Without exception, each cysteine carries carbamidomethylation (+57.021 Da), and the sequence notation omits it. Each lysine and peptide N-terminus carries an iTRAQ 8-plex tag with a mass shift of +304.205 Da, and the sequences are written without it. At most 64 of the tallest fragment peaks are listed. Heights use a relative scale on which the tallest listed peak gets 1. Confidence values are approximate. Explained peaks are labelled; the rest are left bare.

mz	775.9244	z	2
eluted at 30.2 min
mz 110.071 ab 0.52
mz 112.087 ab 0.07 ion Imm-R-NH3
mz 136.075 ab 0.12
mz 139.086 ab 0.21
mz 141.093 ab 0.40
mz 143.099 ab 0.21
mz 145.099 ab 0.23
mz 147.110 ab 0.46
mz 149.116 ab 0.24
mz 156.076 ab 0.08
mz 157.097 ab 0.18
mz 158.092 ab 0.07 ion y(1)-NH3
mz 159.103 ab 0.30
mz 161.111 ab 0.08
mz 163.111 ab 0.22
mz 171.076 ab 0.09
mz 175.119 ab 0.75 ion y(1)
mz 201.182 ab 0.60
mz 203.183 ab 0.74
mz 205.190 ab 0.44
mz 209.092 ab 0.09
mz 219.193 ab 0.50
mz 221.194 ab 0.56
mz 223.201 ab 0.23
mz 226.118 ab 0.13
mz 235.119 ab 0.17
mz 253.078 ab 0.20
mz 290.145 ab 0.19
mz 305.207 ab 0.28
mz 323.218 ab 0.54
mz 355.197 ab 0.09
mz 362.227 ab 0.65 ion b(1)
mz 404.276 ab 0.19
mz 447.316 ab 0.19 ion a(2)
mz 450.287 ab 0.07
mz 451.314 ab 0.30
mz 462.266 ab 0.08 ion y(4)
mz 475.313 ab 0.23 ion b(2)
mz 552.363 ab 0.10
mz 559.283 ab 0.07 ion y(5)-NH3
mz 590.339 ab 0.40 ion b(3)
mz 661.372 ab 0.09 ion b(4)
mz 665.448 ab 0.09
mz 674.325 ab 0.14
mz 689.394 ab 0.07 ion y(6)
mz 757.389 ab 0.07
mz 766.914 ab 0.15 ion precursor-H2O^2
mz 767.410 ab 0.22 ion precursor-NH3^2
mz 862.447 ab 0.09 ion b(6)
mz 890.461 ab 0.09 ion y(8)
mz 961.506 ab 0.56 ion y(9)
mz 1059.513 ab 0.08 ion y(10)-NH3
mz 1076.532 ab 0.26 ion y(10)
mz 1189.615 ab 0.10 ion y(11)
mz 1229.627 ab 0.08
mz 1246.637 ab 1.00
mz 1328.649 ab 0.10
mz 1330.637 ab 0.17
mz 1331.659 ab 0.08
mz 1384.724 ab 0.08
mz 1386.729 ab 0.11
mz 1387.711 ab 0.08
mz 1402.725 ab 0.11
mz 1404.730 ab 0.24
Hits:
* GIDANSINTSVR, secure
Modified residues: only the fixed ones
Elemental formula: C57[13C]7H111N20[15N]O23
Calculated mass: 1549.8367 Da
Mass error: -1.6 ppm
Explained intensity: 27%
Bond coverage: 7 of 11
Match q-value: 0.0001
Source protein: Xanthine dehydrogenase (C7M84_013571, A0A3R7NW33)
Position in protein: 733-744
Taxon: Penaeus vannamei
Neutral mass: 1549.834 Da
Residues whose order the peaks leave open: N5-S6, I7-N8, T9-V11

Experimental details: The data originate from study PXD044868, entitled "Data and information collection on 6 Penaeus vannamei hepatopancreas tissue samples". Source organism: Penaeus vannamei. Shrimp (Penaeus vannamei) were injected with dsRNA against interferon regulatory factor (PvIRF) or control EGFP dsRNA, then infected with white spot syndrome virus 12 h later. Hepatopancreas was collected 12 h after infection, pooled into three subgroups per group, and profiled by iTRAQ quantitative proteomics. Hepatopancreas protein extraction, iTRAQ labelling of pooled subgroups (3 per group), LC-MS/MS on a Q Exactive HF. Sample conditions: material: hepatopancreas; treatment: white spot syndrome virus infection; time: 12 h post infection. Protease: trypsin. Data acquired on Q Exactive HF.